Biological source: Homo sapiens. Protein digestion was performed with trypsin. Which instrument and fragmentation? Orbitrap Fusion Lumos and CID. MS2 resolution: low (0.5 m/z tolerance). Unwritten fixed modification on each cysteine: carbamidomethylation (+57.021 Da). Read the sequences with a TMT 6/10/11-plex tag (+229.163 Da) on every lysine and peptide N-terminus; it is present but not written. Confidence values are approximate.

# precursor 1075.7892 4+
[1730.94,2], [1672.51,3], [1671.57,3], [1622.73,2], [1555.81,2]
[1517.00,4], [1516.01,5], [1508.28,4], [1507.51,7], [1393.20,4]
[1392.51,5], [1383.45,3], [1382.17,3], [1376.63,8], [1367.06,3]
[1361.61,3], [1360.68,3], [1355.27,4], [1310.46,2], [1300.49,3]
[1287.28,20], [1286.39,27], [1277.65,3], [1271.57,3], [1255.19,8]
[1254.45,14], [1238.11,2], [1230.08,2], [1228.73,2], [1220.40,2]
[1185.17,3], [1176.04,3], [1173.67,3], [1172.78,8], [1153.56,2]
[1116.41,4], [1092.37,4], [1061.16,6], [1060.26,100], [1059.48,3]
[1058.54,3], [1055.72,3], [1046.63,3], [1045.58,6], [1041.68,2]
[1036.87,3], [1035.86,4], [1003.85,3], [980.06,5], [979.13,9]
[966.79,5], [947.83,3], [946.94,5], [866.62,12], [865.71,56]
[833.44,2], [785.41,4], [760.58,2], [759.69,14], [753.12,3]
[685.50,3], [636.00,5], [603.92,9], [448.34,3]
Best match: IM[Oxidation]RPTDVPDQGLLCDLLWSDPDKDVLGWGENDR
Probability: 0.98
PTMs: oxidation on M2
Chemical formula: C182[13C]8H297N47[15N]2O60S2
Cleavages seen: 12 of 32
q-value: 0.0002
Protein: Serine/threonine-protein phosphatase PP1-gamma catalytic subunit (PPP1CC, P36873)
Order not shown by the fragments: I1-D6, P8-D9, Q10-C14, P21-D22, K23-D24, V25-L26, G27-R33
Fragment annotation: 636.00 b9++, 759.69 y11++, 833.44 y7, 865.71 y13++, 979.13 b15++, 1045.58 y9, 1046.63 y9 M+1, 1058.54 b7, 1092.37 b17++, 1172.78 y18++, 1185.17 b18++, 1228.73 b19++, 1230.08 y19++, 1286.39 b20++, 1516.01 y24++, 1671.57 y27++